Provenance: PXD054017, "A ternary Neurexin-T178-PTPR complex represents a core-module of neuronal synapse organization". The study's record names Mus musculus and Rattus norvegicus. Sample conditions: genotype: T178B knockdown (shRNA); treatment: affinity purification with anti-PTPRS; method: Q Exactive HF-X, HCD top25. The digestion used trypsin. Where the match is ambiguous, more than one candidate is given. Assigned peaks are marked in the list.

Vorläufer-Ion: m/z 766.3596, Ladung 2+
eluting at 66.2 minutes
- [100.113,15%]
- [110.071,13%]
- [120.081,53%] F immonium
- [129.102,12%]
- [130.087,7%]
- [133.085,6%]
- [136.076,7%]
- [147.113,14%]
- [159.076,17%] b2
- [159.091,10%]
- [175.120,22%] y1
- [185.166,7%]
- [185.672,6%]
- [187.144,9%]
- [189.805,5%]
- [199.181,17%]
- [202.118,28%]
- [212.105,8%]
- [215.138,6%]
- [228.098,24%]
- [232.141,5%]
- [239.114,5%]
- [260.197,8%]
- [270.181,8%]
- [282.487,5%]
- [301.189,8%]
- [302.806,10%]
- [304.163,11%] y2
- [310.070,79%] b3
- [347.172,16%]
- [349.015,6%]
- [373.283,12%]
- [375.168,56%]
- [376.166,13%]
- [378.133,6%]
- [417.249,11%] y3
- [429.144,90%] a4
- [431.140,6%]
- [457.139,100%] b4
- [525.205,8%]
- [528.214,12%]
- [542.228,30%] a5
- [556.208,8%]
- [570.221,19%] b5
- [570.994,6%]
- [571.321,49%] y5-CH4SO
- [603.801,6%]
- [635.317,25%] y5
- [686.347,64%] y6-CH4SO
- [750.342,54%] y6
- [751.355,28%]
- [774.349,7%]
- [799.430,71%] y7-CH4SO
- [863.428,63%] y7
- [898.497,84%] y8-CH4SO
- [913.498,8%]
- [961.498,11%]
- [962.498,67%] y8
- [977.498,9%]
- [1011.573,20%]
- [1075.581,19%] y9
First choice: TGC(+47.98)FIVIDAM(+15.99)LER (90%)
Modified residues: trioxidation on C3 and oxidation on M10 | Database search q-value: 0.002 | Observed mass: 1530.705 Da | Order not shown by the fragments: T1-G2, A9-M10